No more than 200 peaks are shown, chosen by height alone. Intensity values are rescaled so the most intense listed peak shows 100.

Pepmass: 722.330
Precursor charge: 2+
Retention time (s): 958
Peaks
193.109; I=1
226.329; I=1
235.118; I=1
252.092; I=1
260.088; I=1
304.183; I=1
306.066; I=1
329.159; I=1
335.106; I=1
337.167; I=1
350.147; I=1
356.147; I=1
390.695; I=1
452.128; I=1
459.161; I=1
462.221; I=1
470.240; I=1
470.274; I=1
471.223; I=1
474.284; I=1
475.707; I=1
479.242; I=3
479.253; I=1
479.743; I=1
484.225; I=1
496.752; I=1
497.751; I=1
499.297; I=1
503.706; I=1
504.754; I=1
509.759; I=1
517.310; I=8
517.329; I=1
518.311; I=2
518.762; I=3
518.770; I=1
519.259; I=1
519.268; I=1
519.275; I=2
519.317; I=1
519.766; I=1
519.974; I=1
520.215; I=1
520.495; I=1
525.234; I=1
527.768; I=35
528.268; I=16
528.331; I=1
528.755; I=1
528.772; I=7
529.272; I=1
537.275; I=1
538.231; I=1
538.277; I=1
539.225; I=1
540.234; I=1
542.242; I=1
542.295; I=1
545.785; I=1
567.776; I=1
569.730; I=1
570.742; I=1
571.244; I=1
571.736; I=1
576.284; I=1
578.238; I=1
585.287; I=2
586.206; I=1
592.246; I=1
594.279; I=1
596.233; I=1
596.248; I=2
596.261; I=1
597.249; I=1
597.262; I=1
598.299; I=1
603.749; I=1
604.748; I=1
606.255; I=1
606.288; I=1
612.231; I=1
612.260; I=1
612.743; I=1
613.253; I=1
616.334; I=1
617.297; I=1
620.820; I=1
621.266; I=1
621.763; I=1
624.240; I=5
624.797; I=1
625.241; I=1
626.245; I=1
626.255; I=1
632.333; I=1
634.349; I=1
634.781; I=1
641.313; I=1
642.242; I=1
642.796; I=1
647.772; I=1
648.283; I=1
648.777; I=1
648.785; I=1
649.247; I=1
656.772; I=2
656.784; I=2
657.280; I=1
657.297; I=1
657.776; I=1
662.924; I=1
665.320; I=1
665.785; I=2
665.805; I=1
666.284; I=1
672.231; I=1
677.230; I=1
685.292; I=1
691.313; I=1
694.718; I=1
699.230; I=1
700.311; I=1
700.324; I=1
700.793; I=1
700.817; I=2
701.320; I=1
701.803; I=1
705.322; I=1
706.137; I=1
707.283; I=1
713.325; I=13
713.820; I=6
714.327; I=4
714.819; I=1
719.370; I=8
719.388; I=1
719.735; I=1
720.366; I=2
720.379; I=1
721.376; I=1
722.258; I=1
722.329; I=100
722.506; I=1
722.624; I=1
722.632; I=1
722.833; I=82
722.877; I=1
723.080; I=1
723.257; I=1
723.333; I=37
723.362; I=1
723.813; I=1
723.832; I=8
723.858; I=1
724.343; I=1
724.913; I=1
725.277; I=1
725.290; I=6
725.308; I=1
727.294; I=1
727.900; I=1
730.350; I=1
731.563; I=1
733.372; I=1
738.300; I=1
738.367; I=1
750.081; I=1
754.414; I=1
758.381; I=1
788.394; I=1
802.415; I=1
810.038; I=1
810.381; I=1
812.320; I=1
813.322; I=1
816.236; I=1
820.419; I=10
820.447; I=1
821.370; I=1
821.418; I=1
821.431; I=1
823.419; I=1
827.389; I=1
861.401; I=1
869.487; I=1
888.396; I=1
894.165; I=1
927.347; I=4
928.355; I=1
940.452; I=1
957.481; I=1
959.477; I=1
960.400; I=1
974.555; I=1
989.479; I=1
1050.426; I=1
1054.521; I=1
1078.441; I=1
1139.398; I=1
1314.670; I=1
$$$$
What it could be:
#1 [Gln->pyro-Glu]-QYDPHTSDGRTAI (99%)
Modified residues: cyclisation to pyroglutamate on the N-terminus
Theoretical neutral mass: 1442.6426 Da
Share of listed intensity explained: 52%
Cleavages seen: 10 of 12
What each peak is: y3 = 304.183; y5 = 517.310; y6 = 632.333; y7 = 719.370; y8 = 820.419; y9 = 957.481; y9++ = 479.242; y10 = 1054.521; y10++ = 527.768; y11++ = 585.287; b5 = 624.240; b6 = 725.290; b7 = 812.320; b8 = 927.347; b10++ = 570.742; b11++ = 621.266; b12++ = 656.784; y5-H2O = 499.297; y8-H2O = 802.415; y9-NH3 = 940.452; y9-H2O++ = 470.240; y10-H2O++ = 518.762; y11-H2O++ = 576.284; b6-H2O = 707.283; b11-H2O++ = 612.260; b11-NH3++ = 612.743; b12-H2O++ = 647.772; a5 = 596.248; prec-H2O++ = 713.325; prec++ = 722.329; PH internal = 235.118; SDG internal = 260.088; DGR internal = 329.159; DPH internal = 350.147; y9++ 13C = 479.743; y5 13C = 518.311; y10-H2O++ 13C = 519.259; y10-H2O++ 13C = 519.268; y10-H2O++ 13C2 = 519.766; y10++ 13C = 528.268; y10++ 13C2 = 528.772; y10++ 13C3 = 529.272; b10++ 13C = 571.244; a5 13C = 597.249; b11++ 13C = 621.763; b5 13C = 625.241; b5 13C2 = 626.245; b12++ 13C = 657.280; b12++ 13C2 = 657.776; b7 13C = 813.322; y8 13C = 821.418; b8 13C = 928.355

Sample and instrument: Source organism: Mus musculus. The sample: material: pancreas; extract: endogenous peptide extract. Note that the peptides were measured with no protease digestion. Mass spectrometer: timsTOF HT.